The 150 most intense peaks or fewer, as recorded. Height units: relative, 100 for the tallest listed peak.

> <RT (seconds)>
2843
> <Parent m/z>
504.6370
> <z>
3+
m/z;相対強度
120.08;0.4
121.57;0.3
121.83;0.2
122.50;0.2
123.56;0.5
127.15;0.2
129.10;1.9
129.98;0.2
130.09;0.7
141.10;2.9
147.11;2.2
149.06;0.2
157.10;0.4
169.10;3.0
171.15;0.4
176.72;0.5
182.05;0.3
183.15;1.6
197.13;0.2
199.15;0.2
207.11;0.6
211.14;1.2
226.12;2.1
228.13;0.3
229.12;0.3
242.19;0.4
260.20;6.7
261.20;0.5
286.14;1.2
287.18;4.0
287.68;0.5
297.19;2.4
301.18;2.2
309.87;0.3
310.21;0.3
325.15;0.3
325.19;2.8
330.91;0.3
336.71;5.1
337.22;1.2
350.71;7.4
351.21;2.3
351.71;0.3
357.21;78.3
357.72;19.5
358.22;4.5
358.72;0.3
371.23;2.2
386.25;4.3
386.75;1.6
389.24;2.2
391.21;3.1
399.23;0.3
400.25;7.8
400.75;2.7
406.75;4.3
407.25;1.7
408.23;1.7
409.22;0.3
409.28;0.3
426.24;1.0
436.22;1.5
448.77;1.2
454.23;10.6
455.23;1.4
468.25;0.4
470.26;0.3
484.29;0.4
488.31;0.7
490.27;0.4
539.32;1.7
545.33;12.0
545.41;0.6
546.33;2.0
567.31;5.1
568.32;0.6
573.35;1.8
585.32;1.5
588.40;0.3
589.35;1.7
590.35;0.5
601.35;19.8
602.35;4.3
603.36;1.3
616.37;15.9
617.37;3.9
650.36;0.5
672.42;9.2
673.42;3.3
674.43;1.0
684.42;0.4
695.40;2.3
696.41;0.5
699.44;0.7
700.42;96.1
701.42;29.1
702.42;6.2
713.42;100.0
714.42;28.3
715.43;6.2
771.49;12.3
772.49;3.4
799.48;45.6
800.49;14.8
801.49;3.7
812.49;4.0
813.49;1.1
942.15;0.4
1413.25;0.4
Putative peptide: SFRPIVVPAGVELK
Estimated confidence: 99%
Modifications: none; Formula: C71H118N18O18; Error: +1.3 ppm; Share of listed intensity explained: 94%; Bond coverage: 10 of 13; Protein: NAD kinase (NADK, O95544); Protein's organism: Homo sapiens; Order not fixed by the main ion series: S1-R3, P4-I5
What each peak is:
120.08 imm F
129.10 y1-H2O
130.09 y1-NH3
141.10 int(PA-CO)
147.11 y1
157.10 int(GV)
169.10 int(PA)
171.15 int(VV-CO)
183.15 int(PI-CO)
197.13 int(VP)
199.15 int(VV)
207.11 a2
211.14 int(PI)
226.12 int(PAG)
228.13 int(AGV)
229.12 int(VE)
242.19 y2-H2O
260.20 y2
261.20 y2 iso1
286.14 int(GVE)
301.18 b5^2
310.21 int(PIV)
325.19 int(VPAG)
350.71 b6^2
351.21 b6^2 iso1
351.71 b6^2 iso2
357.21 y7^2
357.72 y7^2 iso1
358.22 y7^2 iso2
358.72 y7^2 iso3
371.23 y3-H2O
389.24 y3
391.21 b3
400.25 b7^2
400.75 b7^2 iso1
406.75 y8^2
407.25 y8^2 iso1
409.28 int(PIVV)
448.77 b8^2
454.23 int(PAGVE)
455.23 int(PAGVE) iso1
484.29 b9^2
488.31 y4
545.33 y5
546.33 y5 iso1
567.31 int(PAGVEL)
568.32 int(PAGVEL) iso1
573.35 a5
601.35 b5
602.35 b5 iso1
616.37 y6
617.37 y6 iso1
672.42 a6
673.42 a6 iso1
674.43 a6 iso2
695.40 y7-H2O
696.41 y7-H2O iso1
700.42 b6
701.42 b6 iso1
702.42 b6 iso2
713.42 y7
714.42 y7 iso1
715.43 y7 iso2
771.49 a7
772.49 a7 iso1
799.48 b7
800.49 b7 iso1
801.49 b7 iso2
812.49 y8
813.49 y8 iso1

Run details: The sample is from Homo sapiens. Fragment ions were generated by HCD.